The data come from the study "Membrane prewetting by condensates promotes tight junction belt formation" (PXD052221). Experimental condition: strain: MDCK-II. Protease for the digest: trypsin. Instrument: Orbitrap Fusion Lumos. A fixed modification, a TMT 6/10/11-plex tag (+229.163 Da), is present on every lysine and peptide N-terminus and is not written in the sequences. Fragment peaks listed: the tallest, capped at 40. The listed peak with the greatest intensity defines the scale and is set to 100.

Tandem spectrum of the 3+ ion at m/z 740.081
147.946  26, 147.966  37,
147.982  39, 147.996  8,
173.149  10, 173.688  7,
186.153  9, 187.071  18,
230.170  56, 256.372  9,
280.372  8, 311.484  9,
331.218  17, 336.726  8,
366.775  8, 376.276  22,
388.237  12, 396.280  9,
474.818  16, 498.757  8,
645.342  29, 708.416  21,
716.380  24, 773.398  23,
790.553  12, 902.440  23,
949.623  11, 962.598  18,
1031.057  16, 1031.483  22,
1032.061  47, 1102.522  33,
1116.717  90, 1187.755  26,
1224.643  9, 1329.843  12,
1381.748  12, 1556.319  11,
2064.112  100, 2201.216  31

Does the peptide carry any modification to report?
Modifications to report: none.

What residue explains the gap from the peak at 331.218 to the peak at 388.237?
The spacing of 57.019 matches glycine (G), whose residue mass is 57.021.

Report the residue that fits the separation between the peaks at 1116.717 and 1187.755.
Observed 71.038, residue mass 71.037, matched to alanine (A).

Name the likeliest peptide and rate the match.
TGQEAGEEAPASAGKK
Estimated confidence: very high

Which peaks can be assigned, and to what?
m/z 230.17: intact tag
m/z 331.22: b1
m/z 376.28: y1
m/z 388.24: b2
m/z 474.82: y5^2+
m/z 645.34: b4
m/z 716.38: b5
m/z 773.40: b6
m/z 790.55: y3
m/z 902.44: b7
m/z 1031.48: b8
m/z 1102.52: b9
m/z 1116.72: y7
m/z 1187.76: y8

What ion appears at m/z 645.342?
What appears at m/z 645.342 is b4, namely the first 4 residues (TGQE), charge 1+.

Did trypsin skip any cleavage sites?
1 missed: after K15.